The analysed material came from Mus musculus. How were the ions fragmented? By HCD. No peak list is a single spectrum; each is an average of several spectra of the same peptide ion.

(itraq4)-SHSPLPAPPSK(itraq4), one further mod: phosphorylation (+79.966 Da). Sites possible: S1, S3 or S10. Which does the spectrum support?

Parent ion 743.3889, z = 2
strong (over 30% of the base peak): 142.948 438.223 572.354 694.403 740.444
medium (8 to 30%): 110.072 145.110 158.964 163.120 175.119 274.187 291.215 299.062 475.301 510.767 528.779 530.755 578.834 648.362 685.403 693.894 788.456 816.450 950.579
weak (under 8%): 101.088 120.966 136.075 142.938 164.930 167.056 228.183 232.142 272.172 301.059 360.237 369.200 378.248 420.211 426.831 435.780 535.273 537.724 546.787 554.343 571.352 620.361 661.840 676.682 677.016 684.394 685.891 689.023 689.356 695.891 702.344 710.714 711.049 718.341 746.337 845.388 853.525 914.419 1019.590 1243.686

S3 fits b1 at 232.142 and b2 at 369.200; the alternative, S1, fails to. There is a fit between y4 at 572.354, y6 at 740.444 and y8 at 950.579 and S3, and none between y4 at 572.354, y6 at 740.444 and y8 at 950.579 and S10. The modification lies on S3, hence (itraq4)-SHS(ph)PLPAPPSK(itraq4).

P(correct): 0.99
Labelled peaks: [(110.072, "Imm-H"), (145.110, "whole tag"), (232.142, "b1"), (274.187, "y1-NH3"), (291.215, "y1"), (360.237, "y2-H2O"), (369.200, "b2"), (378.248, "y2"), (438.223, "b3-H3PO4"), (475.301, "y3"), (535.273, "b4-H3PO4"), (554.343, "y4-H2O"), (572.354, "y4"), (578.834, "y10-H3PO4(2+)"), (648.362, "b5-H3PO4"), (694.403, "precursor-H3PO4(2+)"), (718.341, "a5"), (740.444, "y6"), (746.337, "b5"), (816.450, "b7-H3PO4"), (853.525, "y7"), (914.419, "b7"), (950.579, "y8")]